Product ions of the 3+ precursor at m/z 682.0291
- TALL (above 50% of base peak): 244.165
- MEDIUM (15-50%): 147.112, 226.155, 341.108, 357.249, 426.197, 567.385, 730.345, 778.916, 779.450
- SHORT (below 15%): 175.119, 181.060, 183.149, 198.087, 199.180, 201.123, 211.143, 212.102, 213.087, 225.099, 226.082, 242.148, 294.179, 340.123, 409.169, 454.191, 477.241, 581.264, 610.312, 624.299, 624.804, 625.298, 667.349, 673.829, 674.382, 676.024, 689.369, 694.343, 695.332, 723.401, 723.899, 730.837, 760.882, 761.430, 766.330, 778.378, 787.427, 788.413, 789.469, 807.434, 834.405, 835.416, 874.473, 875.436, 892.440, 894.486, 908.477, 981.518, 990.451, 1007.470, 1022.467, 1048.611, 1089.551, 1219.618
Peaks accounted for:
244.165	y2
567.385	y5
730.345	b13-H2O²⁺
779.450	y7
341.108	b3-NH3
147.112	y1
226.155	y2-H2O
357.249	y3
778.916	y14-NH3²⁺
226.082	b2-NH3
981.518	y9
730.837	b13-NH3²⁺
676.024	prec-H2O³⁺
454.191	b4-NH3
695.332	b6-NH3
183.149	internal-PI-CO
340.123	b3-H2O
211.143	internal-PI
835.416	b15-H2O²⁺
787.427	y14²⁺
908.477	b8-H2O
624.804	b11-NH3²⁺
242.148	internal-IQ
213.087	internal-DP
723.899	y13²⁺ M+1
892.440	b16-NH3²⁺
610.312	y11²⁺
1219.618	y11
694.343	b6-H2O
807.434	b7-H2O
624.299	b11-H2O²⁺
723.401	y13²⁺
894.486	y8
581.264	b5-H2O
225.099	b2-H2O
Best hit: QNDIQLLTHSDPDPILPK, 99%
Modified residues: none; Theoretical neutral mass: 2043.0637 Da; Error: +0.9 ppm; Share of listed intensity explained: 66%; Bonds covered: 10 of 17; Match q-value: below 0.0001; Measured neutral mass: 2043.065 Da

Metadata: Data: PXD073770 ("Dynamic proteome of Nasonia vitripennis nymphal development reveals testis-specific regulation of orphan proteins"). Material from Nasonia vitripennis was analysed. Proteins were subjected to digestion with trypsin. Tandem mass spectra were obtained on Q Exactive HF.